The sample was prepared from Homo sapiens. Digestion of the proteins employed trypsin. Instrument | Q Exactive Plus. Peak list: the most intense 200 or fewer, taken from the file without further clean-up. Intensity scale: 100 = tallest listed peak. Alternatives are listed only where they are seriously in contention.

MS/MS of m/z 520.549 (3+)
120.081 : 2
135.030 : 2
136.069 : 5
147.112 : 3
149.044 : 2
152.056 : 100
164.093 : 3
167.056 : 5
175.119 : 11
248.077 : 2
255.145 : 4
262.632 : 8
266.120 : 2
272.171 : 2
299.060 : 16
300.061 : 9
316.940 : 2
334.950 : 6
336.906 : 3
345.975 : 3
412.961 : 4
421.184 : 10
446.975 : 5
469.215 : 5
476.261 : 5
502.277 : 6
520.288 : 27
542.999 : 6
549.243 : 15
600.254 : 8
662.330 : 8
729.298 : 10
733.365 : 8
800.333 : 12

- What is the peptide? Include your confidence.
  * RQDS[+79.9663]MEALQMDR (99%)

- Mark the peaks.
  y1 at 175.119 | y4-H2O++ at 266.120 | y3 at 421.184 | b4-H3PO4 at 469.215 | y4 at 549.243 | b5-H3PO4 at 600.254 | y5 at 662.330 | b6-H3PO4 at 729.298 | y6 at 733.365 | b7-H3PO4 at 800.333

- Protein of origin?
  TRAF3-interacting protein 1 (TRAF3IP1, Q8TDR0), residues 473 to 484.

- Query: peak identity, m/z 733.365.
  Peak at m/z 733.365, assigned y6: the last 6 residues (ALQMDR), charge 1+.

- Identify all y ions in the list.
  y1, y3, y4, y5 and y6.